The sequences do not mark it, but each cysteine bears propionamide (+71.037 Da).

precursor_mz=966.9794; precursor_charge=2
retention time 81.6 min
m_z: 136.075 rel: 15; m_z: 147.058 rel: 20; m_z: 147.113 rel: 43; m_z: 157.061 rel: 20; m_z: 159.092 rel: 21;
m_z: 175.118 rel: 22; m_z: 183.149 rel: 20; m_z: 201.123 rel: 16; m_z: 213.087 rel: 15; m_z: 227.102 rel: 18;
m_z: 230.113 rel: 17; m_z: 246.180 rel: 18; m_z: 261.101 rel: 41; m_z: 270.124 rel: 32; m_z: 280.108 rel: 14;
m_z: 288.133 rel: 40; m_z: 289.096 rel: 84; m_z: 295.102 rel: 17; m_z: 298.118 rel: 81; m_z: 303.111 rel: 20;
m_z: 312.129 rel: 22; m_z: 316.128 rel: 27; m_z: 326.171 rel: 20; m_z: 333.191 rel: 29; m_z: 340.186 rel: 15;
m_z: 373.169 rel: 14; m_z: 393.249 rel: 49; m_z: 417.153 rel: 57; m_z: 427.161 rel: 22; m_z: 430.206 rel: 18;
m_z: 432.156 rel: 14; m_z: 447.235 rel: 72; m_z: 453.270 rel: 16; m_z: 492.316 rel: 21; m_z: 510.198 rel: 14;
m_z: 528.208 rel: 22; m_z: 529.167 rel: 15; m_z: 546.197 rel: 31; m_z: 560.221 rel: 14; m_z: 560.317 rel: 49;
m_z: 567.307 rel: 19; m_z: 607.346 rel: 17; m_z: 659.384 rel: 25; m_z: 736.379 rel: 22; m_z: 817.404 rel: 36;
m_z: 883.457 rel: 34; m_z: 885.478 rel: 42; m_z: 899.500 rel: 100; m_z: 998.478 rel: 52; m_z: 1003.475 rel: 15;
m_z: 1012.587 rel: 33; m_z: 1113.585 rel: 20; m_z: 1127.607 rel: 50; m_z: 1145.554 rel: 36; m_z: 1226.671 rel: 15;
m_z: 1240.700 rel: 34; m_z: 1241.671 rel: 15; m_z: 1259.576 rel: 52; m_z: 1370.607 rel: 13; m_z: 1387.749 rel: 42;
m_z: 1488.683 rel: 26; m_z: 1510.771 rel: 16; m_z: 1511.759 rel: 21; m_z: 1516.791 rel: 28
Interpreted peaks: [(147.113, "y_1 +K"), (333.191, "y_2 +W"), (447.235, "y_3 +N"), (560.317, "y_4 +I"), (659.384, "y_5 +V"), (899.500, "y_7 +PE[+14.0157]"), (1012.587, "y_8 +L"), (1127.607, "y_9 +D"), (1240.700, "y_10 +L"), (1387.749, "y_11 +F"), (1516.791, "y_12 +E"), (289.096, "b_2 +NC"), (417.153, "b_3 +Q"), (546.197, "b_4 +E"), (430.206, "y_3-NH3"), (529.167, "b_4-NH3"), (261.101, "a_2"), (303.111, "CQ internal"), (326.171, "DLP internal"), (340.186, "PE[+14.0157]V internal"), (432.156, "CQE internal"), (453.270, "LPE[+14.0157]V internal"), (159.092, "Imm-W")]
Suggested sequence: NCQEFLDLPE[+14.0157]VINWK
Confidence: 85%
Modified residues: methylation on E10
Bonds covered: 12 of 14
Observed mass: 1931.944 Da
Order not shown by the fragments: N1-C2, P9-E10

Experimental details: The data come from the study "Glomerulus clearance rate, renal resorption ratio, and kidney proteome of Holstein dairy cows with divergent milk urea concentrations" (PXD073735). The sample originates from Bos taurus. Sample conditions: strain: German Holstein; material: kidney cortex and medulla; medium: total mixed ration, 15% crude protein. Enzymatic digestion was performed using trypsin. The measurements were made on Q Exactive HF.